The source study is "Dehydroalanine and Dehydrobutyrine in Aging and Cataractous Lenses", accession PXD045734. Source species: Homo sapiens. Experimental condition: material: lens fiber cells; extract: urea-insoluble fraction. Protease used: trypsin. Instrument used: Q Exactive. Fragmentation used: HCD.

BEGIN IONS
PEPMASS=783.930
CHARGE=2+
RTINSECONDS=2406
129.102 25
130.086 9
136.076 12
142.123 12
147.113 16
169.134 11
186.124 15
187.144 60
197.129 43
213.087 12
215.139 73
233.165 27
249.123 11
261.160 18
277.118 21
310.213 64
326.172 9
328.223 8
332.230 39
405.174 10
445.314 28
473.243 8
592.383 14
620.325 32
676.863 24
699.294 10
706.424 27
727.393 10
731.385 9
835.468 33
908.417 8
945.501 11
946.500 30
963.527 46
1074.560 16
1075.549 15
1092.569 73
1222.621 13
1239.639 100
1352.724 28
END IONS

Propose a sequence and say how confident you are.
LTIFEQENFLGKK [0.99]

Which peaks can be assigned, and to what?
147.113 y1, 332.230 y3, 445.314 y4, 592.383 y5, 706.424 y6, 835.468 y7, 963.527 y8, 1092.569 y9, 1239.639 y10, 620.325 y10(2+), 1352.724 y11, 676.863 y11(2+), 727.393 y12(2+), 215.139 b2, 328.223 b3, 129.102 y1-H2O, 130.086 y1-NH3, 946.500 y8-NH3, 1074.560 y9-H2O, 1075.549 y9-NH3, 1222.621 y10-NH3, 197.129 b2-H2O, 310.213 b3-H2O, 187.144 a2, 186.124 GK internal, 233.165 IF-CO internal, 249.123 FE-CO internal, 261.160 IF internal, 277.118 FE internal, 405.174 FEQ internal

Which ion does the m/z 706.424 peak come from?
m/z 706.424, ion y6, the last 6 residues (NFLGKK), charge 1+.

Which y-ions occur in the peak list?
y1, y3, y4, y5, y6, y7, y8, y9, y10, y11 and y12.

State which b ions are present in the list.
b2 and b3.

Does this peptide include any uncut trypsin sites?
1, C-terminal to K12.